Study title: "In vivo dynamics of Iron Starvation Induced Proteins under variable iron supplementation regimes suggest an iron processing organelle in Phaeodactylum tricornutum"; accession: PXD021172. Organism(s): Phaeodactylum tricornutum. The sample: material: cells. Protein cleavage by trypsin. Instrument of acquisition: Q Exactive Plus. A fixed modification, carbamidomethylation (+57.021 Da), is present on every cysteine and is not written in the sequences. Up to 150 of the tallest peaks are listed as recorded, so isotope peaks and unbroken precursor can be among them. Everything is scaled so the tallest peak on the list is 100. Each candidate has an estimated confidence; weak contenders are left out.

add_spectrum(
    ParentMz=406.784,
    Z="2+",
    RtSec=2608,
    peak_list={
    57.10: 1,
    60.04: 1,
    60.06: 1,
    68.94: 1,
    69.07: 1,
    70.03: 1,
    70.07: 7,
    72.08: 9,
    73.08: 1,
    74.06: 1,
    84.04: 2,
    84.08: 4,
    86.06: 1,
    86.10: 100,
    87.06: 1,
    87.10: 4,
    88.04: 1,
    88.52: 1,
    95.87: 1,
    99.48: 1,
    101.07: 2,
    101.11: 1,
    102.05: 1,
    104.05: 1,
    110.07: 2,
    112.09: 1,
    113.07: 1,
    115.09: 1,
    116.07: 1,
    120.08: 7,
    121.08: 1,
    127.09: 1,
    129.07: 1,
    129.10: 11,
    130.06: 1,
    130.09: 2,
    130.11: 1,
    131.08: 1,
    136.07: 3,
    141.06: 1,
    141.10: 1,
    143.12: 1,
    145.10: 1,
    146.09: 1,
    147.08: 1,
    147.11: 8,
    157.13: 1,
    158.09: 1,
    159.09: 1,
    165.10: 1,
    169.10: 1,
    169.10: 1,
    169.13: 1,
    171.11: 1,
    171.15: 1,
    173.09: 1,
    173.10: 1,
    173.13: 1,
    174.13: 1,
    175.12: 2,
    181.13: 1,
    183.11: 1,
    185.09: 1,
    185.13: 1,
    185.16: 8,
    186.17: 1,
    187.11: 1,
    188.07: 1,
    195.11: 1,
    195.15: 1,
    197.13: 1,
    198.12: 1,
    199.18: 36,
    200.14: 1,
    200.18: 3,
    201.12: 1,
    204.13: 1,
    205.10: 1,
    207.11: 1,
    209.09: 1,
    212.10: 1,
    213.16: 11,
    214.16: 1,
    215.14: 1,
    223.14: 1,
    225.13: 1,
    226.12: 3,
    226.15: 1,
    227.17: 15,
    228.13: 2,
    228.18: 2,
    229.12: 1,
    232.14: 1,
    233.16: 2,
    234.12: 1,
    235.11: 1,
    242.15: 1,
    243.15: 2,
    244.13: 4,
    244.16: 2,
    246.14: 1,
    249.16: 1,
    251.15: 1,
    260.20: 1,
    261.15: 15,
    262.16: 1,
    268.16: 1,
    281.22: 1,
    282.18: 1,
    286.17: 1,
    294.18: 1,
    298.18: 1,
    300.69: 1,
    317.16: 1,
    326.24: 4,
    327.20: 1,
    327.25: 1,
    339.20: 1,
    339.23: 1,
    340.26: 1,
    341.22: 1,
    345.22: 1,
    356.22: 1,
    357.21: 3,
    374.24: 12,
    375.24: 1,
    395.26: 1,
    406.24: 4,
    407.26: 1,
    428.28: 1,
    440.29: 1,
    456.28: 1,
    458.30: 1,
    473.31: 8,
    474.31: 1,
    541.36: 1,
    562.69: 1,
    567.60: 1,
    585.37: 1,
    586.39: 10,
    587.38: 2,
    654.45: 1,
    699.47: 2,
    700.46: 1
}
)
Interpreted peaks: 72.08 imm V, 73.08 imm V iso1, 84.08 imm K-NH3, 86.10 imm L/I, 87.06 imm N, 87.10 imm L/I iso1, 101.11 imm K, 129.10 y1-H2O+, 130.09 y1-NH3+, 130.11 y1-H2O+ iso1, 147.11 y1+, 185.16 internal-IV-CO, 186.17 internal-IV-CO iso1, 199.18 a2+, 200.14 internal-LN-CO, 200.18 a2+ iso1, 213.16 internal-IV, 214.16 internal-IV iso1, 227.17 b2+, 228.13 internal-LN, 228.18 b2+ iso1, 244.13 y2-NH3+, 261.15 y2+, 262.16 y2+ iso1, 326.24 internal-LIV, 327.20 internal-VLN, 327.25 internal-LIV iso1, 340.26 b3+, 357.21 y3-NH3+, 374.24 y3+, 375.24 y3+ iso1, 440.29 internal-IVLN, 456.28 y4-NH3+, 473.31 y4+, 474.31 y4+ iso1, 586.39 y5+, 699.47 y6+
Call: LLIVLNK (confidence 0.99)
PTMs: none; Formula: C39H73N9O9; Share of listed intensity explained: 78%; Cleavages seen: 6 of 6; Protein match: Dynamin N-terminal domain-containing protein (PTTT1_LOCUS21550, A0A8J9T558); Protein positions: 164-170; Organism: Phaeodactylum tricornutum; Order taken from the database: none